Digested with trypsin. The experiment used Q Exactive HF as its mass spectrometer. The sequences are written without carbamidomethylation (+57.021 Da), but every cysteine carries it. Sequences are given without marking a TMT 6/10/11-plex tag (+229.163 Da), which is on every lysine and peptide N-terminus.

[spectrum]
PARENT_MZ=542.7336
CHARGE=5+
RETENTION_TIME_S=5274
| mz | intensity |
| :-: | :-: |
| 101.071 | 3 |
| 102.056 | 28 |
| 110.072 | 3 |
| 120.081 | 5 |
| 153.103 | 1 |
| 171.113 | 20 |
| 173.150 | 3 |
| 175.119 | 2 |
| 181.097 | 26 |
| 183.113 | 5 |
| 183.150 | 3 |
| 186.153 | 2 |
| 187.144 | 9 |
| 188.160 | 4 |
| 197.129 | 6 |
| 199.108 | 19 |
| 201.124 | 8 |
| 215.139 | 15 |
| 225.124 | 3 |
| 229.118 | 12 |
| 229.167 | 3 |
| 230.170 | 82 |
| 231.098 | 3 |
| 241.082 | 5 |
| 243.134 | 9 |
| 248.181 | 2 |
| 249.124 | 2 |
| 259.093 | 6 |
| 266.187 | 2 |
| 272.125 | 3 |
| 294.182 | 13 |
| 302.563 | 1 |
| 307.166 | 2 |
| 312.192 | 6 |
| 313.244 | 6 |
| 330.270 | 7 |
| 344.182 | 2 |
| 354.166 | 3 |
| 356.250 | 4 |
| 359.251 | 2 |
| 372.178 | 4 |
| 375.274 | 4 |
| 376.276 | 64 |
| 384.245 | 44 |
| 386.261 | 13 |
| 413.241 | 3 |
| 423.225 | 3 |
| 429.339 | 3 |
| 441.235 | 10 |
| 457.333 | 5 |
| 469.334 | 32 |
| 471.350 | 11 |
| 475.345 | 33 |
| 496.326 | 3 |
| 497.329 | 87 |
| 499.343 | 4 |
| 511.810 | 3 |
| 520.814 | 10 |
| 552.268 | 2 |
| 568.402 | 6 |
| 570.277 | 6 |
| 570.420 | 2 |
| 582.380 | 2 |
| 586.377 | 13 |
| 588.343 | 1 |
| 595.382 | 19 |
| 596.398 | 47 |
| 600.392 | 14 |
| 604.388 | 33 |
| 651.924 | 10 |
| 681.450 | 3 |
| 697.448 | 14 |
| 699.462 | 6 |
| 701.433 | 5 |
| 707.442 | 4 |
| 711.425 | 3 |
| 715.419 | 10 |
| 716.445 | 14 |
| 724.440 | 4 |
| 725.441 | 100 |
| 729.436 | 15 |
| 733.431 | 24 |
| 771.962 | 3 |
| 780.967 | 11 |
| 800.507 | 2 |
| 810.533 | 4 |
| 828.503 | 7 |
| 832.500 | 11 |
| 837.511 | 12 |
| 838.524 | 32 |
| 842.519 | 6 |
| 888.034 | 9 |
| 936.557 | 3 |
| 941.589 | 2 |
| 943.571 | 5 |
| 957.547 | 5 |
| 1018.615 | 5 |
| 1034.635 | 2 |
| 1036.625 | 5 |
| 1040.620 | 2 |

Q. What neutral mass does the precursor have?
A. Using (m/z − 1.00728) × 5, the mass is 2708.632 Da.

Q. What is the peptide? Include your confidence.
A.
1. PGIVELPTLEELKVEEVK (confident, 99%)

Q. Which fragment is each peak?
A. imm(E) at 102.056, internal GI at 171.113, internal PT-H2O at 181.097, internal TL-CO at 187.144, internal TL-H2O at 197.129, internal PT at 199.108, internal VE-CO at 201.124, internal TL at 215.139, internal EL-H2O at 225.124, internal VE at 229.118, intact tag at 230.170, internal EE-CO at 231.098, internal EE-H2O at 241.082, internal EL at 243.134, internal EE at 259.093, y3-NH3^2 at 294.182, internal LPT at 312.192, internal TLE at 344.182, internal LEE-H2O at 354.166, a2 at 356.250, y1-NH3 at 359.251, internal LEE at 372.178, y1 at 376.276, b2 at 384.245, internal ELPT at 441.235, y2-H2O at 457.333, a3 at 469.334, internal LK at 471.350, y2 at 475.345, b3 at 497.329, a4 at 568.402, internal PTLEE at 570.277, internal LKV at 570.420, internal ELK-H2O at 582.380, y3-H2O at 586.377, y6^2 at 595.382, b4 at 596.398, internal ELK at 600.392, y3 at 604.388, y7^2 at 651.924, a5 at 697.448, internal ELKV at 699.462, y4-H2O at 715.419, y8^2 at 716.445, b5 at 725.441, internal EELK at 729.436, y4 at 733.431, y9-H2O^2 at 771.962, y9^2 at 780.967, a6 at 810.533, y10-H2O^2 at 828.503, y5 at 832.500, y10^2 at 837.511, b6 at 838.524, y11^2 at 888.034, y12^2 at 936.557, b8-H2O at 1018.615, b8 at 1036.625